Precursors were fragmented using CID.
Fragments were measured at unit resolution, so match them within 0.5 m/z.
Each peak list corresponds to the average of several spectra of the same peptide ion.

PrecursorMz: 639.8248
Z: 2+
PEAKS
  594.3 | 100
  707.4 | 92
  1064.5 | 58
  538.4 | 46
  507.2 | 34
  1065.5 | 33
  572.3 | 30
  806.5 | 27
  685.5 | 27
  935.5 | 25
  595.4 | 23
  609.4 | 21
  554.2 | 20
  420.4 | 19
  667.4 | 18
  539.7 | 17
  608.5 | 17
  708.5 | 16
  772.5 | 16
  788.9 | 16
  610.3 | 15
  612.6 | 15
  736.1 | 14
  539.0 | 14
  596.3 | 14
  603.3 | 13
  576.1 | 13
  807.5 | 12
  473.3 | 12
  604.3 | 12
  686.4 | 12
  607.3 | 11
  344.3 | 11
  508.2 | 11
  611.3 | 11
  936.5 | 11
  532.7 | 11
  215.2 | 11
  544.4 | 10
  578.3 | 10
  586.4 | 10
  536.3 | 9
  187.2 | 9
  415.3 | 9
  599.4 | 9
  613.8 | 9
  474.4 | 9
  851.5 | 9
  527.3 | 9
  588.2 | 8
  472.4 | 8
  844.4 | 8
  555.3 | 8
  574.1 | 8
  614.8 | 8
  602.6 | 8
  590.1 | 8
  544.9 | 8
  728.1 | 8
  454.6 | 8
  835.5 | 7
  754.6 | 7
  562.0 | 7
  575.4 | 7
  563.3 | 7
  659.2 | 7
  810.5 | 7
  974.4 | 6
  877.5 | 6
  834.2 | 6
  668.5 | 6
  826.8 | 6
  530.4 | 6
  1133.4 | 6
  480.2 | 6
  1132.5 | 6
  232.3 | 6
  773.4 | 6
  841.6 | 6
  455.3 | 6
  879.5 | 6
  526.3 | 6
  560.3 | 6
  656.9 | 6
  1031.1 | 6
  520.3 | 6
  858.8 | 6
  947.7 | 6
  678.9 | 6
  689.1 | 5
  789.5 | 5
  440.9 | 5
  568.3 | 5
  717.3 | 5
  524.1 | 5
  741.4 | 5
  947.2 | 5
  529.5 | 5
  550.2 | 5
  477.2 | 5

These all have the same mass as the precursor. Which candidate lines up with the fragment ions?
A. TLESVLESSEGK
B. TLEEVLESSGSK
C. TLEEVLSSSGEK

It's C: TLEEVLSSSGEK. The number of matched b and y ions is 10 for A, 12 for B and 15 for C.

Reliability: 99%
Identified fragments: 507.2 y5 | 594.3 y6 | 707.4 y7 | 806.5 y8 | 935.5 y9 | 1064.5 y10 | 215.2 b2 | 344.3 b3 | 473.3 b4 | 572.3 b5 | 685.5 b6 | 772.5 b7 | 1132.5 b11 | 789.5 y8-NH3 | 455.3 b4-H2O | 667.4 b6-H2O | 187.2 a2 | 544.4 a5 | 508.2 y5 M+1 | 595.4 y6 M+1 | 668.5 b6-H2O M+1 | 686.4 b6 M+1 | 708.5 y7 M+1 | 773.4 b7 M+1 | 807.5 y8 M+1 | 936.5 y9 M+1 | 1065.5 y10 M+1